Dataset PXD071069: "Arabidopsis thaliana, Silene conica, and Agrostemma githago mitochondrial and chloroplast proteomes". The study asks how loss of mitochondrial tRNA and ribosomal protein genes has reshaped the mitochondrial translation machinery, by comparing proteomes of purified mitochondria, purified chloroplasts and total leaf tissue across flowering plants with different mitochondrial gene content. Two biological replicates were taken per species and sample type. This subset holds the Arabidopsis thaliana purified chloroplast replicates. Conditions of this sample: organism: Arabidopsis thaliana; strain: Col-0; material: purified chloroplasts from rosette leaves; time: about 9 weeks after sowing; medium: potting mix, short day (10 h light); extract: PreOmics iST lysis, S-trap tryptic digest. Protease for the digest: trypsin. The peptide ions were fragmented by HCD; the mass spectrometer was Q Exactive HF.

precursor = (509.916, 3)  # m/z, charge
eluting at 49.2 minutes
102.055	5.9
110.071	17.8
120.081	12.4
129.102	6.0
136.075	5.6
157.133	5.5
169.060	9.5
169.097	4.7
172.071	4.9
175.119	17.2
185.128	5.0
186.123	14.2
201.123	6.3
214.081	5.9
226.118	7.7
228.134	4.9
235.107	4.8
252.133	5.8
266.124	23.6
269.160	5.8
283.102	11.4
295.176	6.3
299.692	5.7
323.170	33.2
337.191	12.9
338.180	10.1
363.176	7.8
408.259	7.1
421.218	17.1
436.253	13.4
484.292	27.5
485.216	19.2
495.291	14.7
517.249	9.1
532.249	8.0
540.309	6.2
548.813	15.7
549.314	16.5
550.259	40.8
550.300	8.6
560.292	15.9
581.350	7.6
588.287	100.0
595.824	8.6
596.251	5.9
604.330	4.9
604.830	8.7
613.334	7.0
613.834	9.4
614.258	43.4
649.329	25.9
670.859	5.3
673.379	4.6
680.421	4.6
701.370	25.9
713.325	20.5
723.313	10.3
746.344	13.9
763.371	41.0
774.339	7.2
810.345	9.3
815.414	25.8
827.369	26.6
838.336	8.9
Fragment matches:
mz,ion
175.119,y1+
338.180,y2+
485.216,y3+
614.258,y4+
713.325,y5+
827.369,y6+
266.124,b3+
363.176,b4+
517.249,b6+
588.287,b7+
701.370,b8+
815.414,b9+
421.218,y3-CH4SO+
550.259,y4-CH4SO+
596.251,y4-H2O+
649.329,y5-CH4SO+
763.371,y6-CH4SO+
810.345,y6-NH3+
560.292,a7+
673.379,a8+
157.133,int(AI-CO)
185.128,int(AI)
226.118,int(PGA)
228.134,int(IN)
252.133,int(PPG)
323.170,int(PPGA)
436.253,int(PPGAI)
550.300,int(PPGAIN)
102.055,Imm-E
110.071,Imm-H
136.075,Imm-Y
Putative peptide: AGHPPGAINVEM[+15.9949]YR
Estimated confidence: 0.99
Not ruled out: none found
Formula: C66H102N20O20S
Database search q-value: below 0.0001
Protein match: Rhodanese-like domain-containing protein 14, chloroplastic (At4g27700, Q94A65)
Location: 104-117
Measured neutral mass: 1526.726 Da